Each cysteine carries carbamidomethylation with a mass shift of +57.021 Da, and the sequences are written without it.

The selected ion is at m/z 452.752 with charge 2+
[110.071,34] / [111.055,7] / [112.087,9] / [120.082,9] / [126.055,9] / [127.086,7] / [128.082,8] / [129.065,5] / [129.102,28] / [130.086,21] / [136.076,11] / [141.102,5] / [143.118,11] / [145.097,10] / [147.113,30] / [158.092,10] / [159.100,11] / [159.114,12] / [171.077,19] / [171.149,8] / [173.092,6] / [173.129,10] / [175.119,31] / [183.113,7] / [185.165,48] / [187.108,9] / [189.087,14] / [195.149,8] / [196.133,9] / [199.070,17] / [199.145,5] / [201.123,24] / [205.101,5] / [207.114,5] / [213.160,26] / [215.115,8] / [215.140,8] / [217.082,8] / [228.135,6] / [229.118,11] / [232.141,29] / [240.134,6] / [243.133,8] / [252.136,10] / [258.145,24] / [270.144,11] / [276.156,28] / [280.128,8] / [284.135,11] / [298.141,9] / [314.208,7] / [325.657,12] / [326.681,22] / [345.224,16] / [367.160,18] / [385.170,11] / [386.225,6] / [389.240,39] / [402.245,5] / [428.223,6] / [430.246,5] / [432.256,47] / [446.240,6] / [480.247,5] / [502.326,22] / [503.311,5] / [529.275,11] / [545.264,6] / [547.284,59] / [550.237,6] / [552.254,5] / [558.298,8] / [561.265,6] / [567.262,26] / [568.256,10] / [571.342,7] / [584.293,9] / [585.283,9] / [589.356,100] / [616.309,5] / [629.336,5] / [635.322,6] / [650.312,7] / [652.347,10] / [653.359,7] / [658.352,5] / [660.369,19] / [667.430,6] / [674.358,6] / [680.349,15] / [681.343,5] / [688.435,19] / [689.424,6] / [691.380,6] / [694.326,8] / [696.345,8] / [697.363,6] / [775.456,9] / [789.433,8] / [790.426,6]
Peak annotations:
m/z 147.113: y1
m/z 276.156: y2
m/z 389.240: y3
m/z 502.326: y4
m/z 589.356: y5
m/z 775.456: y7
m/z 217.082: b2
m/z 129.102: y1-H2O
m/z 130.086: y1-NH3
m/z 258.145: y2-H2O
m/z 571.342: y5-H2O
m/z 199.070: b2-H2O
m/z 298.141: b3-H2O
m/z 385.170: b4-H2O
m/z 189.087: a2
m/z 314.208: internal-SLL
Shortlist:
1. ESVSLLEK	99%
Modified residues: none; Elemental formula: C39H69N9O15; Calculated mass: 903.4913 Da; From protein: Early endosome antigen 1 (Eea1, Q8BL66); Position in protein: 537-544; Neutral mass: 903.489 Da; Residues the ladder does not order: none

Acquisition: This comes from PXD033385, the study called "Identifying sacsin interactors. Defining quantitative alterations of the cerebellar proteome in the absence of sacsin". The study covers Homo sapiens and Mus musculus. Experimental condition: strain: C57BL/6; material: cerebellum; genotype: wild type; extract: whole tissue lysate (8 M urea); method: Orbitrap Exploris 480. Protease used: trypsin. Acquired with HCD fragmentation.